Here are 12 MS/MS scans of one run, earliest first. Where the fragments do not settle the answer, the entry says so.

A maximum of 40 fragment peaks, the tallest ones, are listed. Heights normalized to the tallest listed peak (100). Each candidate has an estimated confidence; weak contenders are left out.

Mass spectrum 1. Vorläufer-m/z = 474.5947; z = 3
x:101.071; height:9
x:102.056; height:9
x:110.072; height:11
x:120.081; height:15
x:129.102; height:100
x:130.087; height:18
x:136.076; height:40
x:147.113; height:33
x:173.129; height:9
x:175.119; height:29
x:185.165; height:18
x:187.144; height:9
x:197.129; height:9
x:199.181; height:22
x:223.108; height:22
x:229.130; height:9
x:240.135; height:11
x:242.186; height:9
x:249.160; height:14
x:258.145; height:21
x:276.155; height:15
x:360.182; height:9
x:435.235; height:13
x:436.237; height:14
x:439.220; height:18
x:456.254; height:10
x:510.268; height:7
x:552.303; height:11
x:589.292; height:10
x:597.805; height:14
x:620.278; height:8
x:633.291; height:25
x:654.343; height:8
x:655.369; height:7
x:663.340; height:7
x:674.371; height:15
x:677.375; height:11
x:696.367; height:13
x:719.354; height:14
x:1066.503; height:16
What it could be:
1) ILKEEQQLYEK at M+1 [99%]
Modified residues: none; Chemical formula: C64H105N15O21; Calculated mass: 1419.7609 Da; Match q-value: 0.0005; Source protein: Unconventional myosin-VI (DPMN_128365, A0A9D4JXB7); Location: 502-512; Order not shown by the fragments: E4-Q7
Fragment assignments: y1 (147.113), y2 (276.155), y3 (439.220), y4 (552.303), y8 (1066.503), y9 2+ (597.805), y10 2+ (654.343), b7 2+ (435.235), y1-H2O (129.102), y1-NH3 (130.087), y2-H2O (258.145), y5-NH3 (663.340), y9-NH3 2+ (589.292), a2 (199.181), imm(Q) (101.071), imm(E) (102.056), imm(Y) (136.076)

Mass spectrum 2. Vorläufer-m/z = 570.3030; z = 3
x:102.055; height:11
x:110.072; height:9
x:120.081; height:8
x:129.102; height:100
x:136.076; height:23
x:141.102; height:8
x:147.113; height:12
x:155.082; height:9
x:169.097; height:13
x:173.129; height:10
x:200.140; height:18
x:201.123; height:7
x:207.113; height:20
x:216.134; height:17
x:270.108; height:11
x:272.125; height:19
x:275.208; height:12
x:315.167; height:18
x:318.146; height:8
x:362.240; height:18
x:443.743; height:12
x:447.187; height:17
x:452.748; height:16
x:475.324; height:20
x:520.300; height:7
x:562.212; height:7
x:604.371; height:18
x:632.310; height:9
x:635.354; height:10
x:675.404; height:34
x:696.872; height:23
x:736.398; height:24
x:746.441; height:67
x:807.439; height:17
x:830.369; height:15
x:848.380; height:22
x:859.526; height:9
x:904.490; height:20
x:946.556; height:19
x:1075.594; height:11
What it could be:
1) AKDPGYESIAAELSKK at M+2 [99%]
Modified residues: none; Chemical formula: C75H123N19O26; Calculated mass: 1705.8887 Da; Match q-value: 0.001; Order not shown by the fragments: A1-K2, P4-Y6
Fragment assignments: y1 (147.113), y2 (275.208), y3 (362.240), y4 (475.324), y5 (604.371), y6 (675.404), y7 (746.441), y8 (859.526), y9 (946.556), y10 (1075.594), y13 2+ (696.872), b2 (200.140), b3 (315.167), b6 (632.310), b8 (848.380), y1-H2O (129.102), b8-H2O (830.369), PG internal (155.082), SI-CO internal (173.129), SI internal (201.123), SK internal (216.134), DPG internal (270.108), AAE internal (272.125), PGY internal (318.146), PGYE internal (447.187), imm(E) (102.055), imm(Y) (136.076)

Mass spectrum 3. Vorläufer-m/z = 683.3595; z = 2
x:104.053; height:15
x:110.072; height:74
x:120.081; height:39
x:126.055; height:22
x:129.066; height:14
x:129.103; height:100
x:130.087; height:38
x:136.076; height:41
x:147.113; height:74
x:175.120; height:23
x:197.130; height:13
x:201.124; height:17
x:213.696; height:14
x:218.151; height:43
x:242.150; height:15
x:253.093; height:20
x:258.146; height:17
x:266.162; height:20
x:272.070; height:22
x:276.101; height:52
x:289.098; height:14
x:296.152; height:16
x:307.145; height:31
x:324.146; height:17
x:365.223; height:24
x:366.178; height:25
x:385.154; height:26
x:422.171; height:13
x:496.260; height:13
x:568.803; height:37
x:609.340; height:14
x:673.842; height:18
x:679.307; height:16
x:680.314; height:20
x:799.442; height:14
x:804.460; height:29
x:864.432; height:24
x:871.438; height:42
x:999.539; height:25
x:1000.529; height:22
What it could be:
1) LDHKFDLMFAK at M+1 [99%]
Modified residues: none; Chemical formula: C64H97N15O16S; Calculated mass: 1363.6958 Da; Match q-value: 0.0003; Order not shown by the fragments: L1-D2, F5-D6
Fragment assignments: y1 (147.113), y2 (218.151), y3 (365.223), y4 (496.260), y5 (609.340), y7 (871.438), y8 (999.539), y9 2+ (568.803), b3 (366.178), y1-H2O (129.103), y1-NH3 (130.087), a2 (201.124), precursor-H2O 2+ (673.842), DH internal (253.093), HK internal (266.162), imm(M) (104.053), imm(H) (110.072), imm(F) (120.081)

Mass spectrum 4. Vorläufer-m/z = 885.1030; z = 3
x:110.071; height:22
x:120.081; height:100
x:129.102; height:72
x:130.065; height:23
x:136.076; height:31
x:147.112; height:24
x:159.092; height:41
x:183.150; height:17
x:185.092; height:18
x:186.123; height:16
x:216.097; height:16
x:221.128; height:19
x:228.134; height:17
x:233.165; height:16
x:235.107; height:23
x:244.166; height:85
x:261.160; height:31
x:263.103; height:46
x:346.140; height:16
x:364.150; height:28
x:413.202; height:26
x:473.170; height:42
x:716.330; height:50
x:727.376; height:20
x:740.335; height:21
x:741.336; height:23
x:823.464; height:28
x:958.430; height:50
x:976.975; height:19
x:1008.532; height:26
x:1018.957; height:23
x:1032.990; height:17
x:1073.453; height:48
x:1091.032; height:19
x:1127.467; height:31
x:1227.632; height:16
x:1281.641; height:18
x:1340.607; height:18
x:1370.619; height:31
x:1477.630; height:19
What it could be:
1) GKNEPIAIGGAWSPSLDGANPMEDPK at M+2 [90%]
Modified residues: none; Chemical formula: C115H179N31O39S; Calculated mass: 2650.2697 Da; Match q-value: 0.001; Source protein: DBC1/CARP1 catalytically inactive NUDIX hydrolase domain-containing protein (DPMN_025438, A0A9D4RBN5); Location: 416-441; Order not shown by the fragments: G1-K2, N3-I8, G9-A11, W12-S13, P14-L16, G18-N20, P21-D24
Fragment assignments: y1 (147.112), y2 (244.166), y6 (716.330), y9 (958.430), y10 (1073.453), y13 (1370.619), b2 (186.123), b8 (823.464), b11 (1008.532), b13 (1281.641), y1-H2O (129.102), IGG internal (228.134), PSLD internal (413.202), PMED internal (473.170), imm(W) (159.092)

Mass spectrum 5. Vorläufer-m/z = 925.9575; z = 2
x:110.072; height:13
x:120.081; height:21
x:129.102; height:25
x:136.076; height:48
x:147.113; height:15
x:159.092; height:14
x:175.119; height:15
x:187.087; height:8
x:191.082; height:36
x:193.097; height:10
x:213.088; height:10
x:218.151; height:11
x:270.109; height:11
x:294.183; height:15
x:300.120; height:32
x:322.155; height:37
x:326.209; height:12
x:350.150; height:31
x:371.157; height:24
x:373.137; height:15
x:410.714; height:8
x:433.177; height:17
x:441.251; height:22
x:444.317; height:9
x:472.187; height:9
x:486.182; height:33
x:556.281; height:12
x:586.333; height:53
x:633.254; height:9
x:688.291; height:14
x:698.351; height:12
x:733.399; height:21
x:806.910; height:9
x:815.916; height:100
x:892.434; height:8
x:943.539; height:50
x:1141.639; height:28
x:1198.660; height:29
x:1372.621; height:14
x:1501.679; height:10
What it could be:
1) GYPN[+0.9840]GYGPTPLFPGGLSR [90%]
Modified residues: deamidation on N4; Chemical formula: C86H123N21O25; Calculated mass: 1849.8999 Da; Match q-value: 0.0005; Source protein: Glycoside hydrolase family 38 N-terminal domain-containing protein (DPMN_140453, A0A9D4JLR3); Location: 234-251; Order not shown by the fragments: G1-Y2, P3-N4, G5-Y6, P8-T9, P10-L11, P13-S17
Fragment assignments: y1 (175.119), y6 (586.333), y7 (733.399), y9 (943.539), y11 (1141.639), y12 (1198.660), y16 2+ (815.916), b4 (433.177), y16-H2O 2+ (806.910), b5-H2O (472.187), a2 (193.097), PN[+0.9840] internal (213.088), PN[+0.9840]G internal (270.109), imm(F) (120.081), imm(Y) (136.076)

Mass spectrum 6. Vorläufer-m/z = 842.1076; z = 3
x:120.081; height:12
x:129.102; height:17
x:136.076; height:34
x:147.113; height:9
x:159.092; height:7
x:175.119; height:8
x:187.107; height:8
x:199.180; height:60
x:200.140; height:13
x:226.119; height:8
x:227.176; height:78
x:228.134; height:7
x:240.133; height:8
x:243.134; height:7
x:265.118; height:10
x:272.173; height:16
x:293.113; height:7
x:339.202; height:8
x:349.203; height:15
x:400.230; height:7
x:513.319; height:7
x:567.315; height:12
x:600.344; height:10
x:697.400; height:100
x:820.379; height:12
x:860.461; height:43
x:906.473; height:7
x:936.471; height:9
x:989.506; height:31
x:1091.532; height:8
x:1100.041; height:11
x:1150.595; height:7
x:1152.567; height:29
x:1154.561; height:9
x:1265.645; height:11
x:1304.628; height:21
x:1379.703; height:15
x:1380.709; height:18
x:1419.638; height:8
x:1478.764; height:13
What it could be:
1) LLVSADDFGKVNLYEYPS[+27.9949]IQPK [70%]
2) anything else [30%]
Fragment assignments: y1 (147.113), y5 (600.344), y6 (697.400), y6 2+ (349.203), y7 (860.461), y8 (989.506), y9 (1152.567), y10 (1265.645), y11 (1379.703), y12 (1478.764), y19 2+ (1100.041), b2 (227.176), y1-H2O (129.102), y19-NH3 2+ (1091.532), a2 (199.180), NL-CO internal (200.140), QP internal (226.119), NL internal (228.134), imm(F) (120.081), imm(Y) (136.076), y11 isotope (1380.709)

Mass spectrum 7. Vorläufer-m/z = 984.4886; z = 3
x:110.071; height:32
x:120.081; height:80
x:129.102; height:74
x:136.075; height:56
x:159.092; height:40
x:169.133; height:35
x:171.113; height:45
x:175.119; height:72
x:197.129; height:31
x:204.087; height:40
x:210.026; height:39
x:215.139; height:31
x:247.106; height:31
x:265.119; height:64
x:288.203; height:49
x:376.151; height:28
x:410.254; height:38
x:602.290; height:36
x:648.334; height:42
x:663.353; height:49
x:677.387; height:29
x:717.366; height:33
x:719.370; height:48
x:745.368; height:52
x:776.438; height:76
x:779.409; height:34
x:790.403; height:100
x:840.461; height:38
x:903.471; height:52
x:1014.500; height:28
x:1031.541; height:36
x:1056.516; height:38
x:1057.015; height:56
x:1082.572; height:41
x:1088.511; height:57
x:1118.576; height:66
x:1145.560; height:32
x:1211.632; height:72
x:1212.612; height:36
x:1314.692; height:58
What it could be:
1) LFTFHAGPITGC[+57.0215]DMSPVSQLAATTGVDR at M+2 [90%]
Modified residues: carbamidomethylation on C12; Chemical formula: C128H201N35O41S2; Calculated mass: 2948.4161 Da; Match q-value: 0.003; Source protein: Cilia- and flagella-associated protein 44 (DPMN_077855, A0A9D4BNP2); Location: 517-544; Order not shown by the fragments: L1-A6, P8-S15, P16-V17, Q19-L20, T23-D27
Fragment assignments: y1 (175.119), y6 (648.334), y7 (719.370), y8 (790.403), y10 (1031.541), y11 (1118.576), y13 (1314.692), y21 2+ (1088.511), b6 (717.366), imm(H) (110.071), imm(F) (120.081)

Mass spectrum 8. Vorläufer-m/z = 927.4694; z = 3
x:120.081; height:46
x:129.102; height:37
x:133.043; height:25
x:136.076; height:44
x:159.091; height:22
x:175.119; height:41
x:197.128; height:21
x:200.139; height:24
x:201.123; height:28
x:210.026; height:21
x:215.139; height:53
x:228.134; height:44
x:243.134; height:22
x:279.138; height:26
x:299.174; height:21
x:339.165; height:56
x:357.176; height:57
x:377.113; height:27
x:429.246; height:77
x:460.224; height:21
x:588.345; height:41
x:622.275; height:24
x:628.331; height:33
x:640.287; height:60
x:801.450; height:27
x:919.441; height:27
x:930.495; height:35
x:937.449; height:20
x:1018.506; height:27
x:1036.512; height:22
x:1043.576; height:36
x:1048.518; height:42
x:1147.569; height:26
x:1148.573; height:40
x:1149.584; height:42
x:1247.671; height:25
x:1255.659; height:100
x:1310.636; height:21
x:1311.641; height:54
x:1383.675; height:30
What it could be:
1) TGHIGWPVSVIC[+57.0215]DTPDIENVTQALR at M+2 [90%]
Modified residues: carbamidomethylation on C12; Chemical formula: C121H192N34O39S; Calculated mass: 2777.3807 Da; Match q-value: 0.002; Source protein: Gfo/Idh/MocA family oxidoreductase (DPMN_116991, A0A9D4KP24); Location: 261-285; Order not shown by the fragments: T1-G2, H3-T14, P15-D16, N19-V20, T21-L24
Fragment assignments: y1 (175.119), y5 (588.345), y7 (801.450), y8 (930.495), y9 (1043.576), y11 (1255.659), y11 2+ (628.331), y23 2+ (1310.636), y20-NH3 2+ (1148.573), IEN-H2O internal (339.165), IEN internal (357.176), C[+57.0215]DT internal (377.113), imm(C(cam)) (133.043), imm(W) (159.091)

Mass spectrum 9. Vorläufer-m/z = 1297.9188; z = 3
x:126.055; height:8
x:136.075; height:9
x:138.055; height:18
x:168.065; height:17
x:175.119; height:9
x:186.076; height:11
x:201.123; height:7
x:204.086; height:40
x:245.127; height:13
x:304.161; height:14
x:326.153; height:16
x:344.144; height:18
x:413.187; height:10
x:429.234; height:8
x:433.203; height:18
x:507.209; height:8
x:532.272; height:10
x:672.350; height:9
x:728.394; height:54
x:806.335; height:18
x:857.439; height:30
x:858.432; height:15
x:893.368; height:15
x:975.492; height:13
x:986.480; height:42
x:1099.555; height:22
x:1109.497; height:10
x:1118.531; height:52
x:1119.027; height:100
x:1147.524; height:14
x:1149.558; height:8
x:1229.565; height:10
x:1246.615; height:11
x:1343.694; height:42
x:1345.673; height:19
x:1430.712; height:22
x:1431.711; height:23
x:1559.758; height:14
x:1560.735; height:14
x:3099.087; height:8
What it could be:
1) IDDIYGDQNLVC[+57.0215]SC[+57.0215]PPMSTYESPFIEEPVVEER at M+3 [90%]
Modified residues: carbamidomethylation on C12 and carbamidomethylation on C14; Chemical formula: C168H254N40O60S3; Calculated mass: 3887.7216 Da; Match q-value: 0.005; Source protein: glycine dehydrogenase (aminomethyl-transferring) (DPMN_105065, A0A9D4HCN5); Location: 427-459; Order not shown by the fragments: I1-D3, I4-L10, C12-C14, P15-Y20, P23-F24, P28-V29
Fragment assignments: y1 (175.119), y2 (304.161), y3 (433.203), y4 (532.272), y6 (728.394), y7 (857.439), y8 (986.480), y9 (1099.555), y11 (1343.694), y11 2+ (672.350), y12 (1430.712), y13 (1559.758), y19 2+ (1118.531), b3 (344.144), b10 (1147.524), b11 (1246.615), b11-NH3 (1229.565), a2 (201.123), PF internal (245.127), PPM internal (326.153), PPMS internal (413.187), DDIY internal (507.209), imm(Y) (136.075), y19 2+ isotope (1119.027), y12 isotope (1431.711)

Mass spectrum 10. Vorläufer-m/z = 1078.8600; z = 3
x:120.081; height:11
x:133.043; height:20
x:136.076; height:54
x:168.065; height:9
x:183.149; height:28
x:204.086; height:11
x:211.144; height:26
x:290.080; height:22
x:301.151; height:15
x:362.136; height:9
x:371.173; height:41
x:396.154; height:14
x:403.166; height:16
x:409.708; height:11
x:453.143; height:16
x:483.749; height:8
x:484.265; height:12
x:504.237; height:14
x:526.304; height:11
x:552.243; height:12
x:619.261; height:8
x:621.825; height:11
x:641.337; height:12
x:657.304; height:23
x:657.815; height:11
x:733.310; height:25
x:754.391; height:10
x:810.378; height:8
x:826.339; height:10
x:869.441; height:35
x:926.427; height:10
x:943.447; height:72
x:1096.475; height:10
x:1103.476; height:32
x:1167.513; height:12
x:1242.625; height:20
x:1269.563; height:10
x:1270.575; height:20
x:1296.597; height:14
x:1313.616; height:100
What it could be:
1) IVQNADLDPIYYC[+57.0215]ELLPLC[+57.0215]PINDNGDAK at M+1 [90%]
Modified residues: carbamidomethylation on C13 and carbamidomethylation on C19; Chemical formula: C142H221N35O47S2; Calculated mass: 3232.5421 Da; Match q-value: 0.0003; Source protein: Saposin B-type domain-containing protein (DPMN_086593, A0A9D4QW42); Location: 113-140; Order not shown by the fragments: I1-A5, L7-D8, P9-Y11, Y12-L16, P17-L18, P20-I21, N24-K28
Fragment assignments: y5 (504.237), y6 (619.261), y7 (733.310), y9 (943.447), y10 (1103.476), y10 2+ (552.243), y12 (1313.616), y12 2+ (657.304), b5 (526.304), b6 (641.337), b8 (869.441), b11 (1242.625), y9-NH3 (926.427), y12-NH3 (1296.597), PI-CO internal (183.149), PI internal (211.144), C[+57.0215]E internal (290.080), PLC[+57.0215] internal (371.173), C[+57.0215]EL internal (403.166), YC[+57.0215]E internal (453.143), PIYYC[+57.0215]E internal (826.339), imm(C(cam)) (133.043), imm(Y) (136.076)

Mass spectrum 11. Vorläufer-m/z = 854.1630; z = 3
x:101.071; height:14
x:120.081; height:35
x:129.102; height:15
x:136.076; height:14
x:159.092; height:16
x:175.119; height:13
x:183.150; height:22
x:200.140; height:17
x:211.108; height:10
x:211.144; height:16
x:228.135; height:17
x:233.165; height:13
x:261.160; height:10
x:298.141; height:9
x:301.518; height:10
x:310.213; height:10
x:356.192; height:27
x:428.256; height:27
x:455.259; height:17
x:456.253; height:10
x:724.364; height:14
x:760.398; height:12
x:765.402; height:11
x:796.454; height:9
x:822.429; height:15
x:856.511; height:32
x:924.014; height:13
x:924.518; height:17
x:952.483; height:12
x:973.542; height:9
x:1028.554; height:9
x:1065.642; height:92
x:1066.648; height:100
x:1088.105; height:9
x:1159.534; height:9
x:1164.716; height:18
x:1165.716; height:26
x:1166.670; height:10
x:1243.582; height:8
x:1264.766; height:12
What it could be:
1) NLQVLDISSNPLVVPLPAGITQLR at M+3 [85%]
2) NLQVLDISSN[+0.9840]PLVVPLPAGITQLR at M+2 [5%]
Modified residues: none; Chemical formula: C115H197N31O34; Calculated mass: 2556.4639 Da; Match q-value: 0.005; Source protein: Disease resistance R13L4/SHOC-2-like LRR domain-containing protein (DPMN_183038, A0A9D4DFC6); Location: 107-130; Order not shown by the fragments: N1-L2, L5-I7, S8-V13, P15-L16, P17-L23
Fragment assignments, assuming the first: y1 (175.119), y8 2+ (428.256), y10 (1065.642), y11 (1164.716), b2 (228.135), b3 (356.192), b4 (455.259), b7 (796.454), b2-NH3 (211.108), a2 (200.140), PLV internal (310.213), imm(Q) (101.071), y10 isotope (1066.648), y11 isotope (1165.716)

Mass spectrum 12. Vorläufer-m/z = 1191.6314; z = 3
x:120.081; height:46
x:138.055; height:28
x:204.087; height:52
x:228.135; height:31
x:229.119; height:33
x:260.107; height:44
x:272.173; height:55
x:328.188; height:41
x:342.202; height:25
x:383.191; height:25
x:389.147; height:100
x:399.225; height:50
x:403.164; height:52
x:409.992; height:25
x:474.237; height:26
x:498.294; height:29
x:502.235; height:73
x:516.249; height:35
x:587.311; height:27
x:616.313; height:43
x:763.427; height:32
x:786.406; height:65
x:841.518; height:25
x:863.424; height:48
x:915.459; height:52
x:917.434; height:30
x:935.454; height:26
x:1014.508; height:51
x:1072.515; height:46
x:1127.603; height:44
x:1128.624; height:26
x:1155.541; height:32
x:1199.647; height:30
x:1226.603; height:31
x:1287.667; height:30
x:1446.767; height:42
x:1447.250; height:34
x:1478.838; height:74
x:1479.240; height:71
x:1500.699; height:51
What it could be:
1) VC[+57.0215]EILPETVINDKYLNPLLM[+15.9949]ALVEGLNTEPR at M+3 [75%]
2) anything else [25%]
Fragment assignments: y2 (272.173), y5 (616.313), y7 (786.406), y8 (915.459), y9 (1014.508), y10 (1127.603), b2 (260.107), b3 (389.147), b4 (502.235), y21-H2O 2+ (1199.647), a4 (474.237), LVE internal (342.202), LVEG internal (399.225), C[+57.0215]EI internal (403.164), C[+57.0215]EIL internal (516.249)

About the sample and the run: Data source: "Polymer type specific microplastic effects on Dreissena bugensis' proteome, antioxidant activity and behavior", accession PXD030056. The sample analysed here came from Dreissena rostriformis bugensis. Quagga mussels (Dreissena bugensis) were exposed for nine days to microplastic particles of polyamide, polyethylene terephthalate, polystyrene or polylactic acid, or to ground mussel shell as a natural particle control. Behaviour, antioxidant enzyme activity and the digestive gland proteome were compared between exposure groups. Sample details: material: digestive gland. The digest was prepared with trypsin. Note that the instrument was Q Exactive HF-X.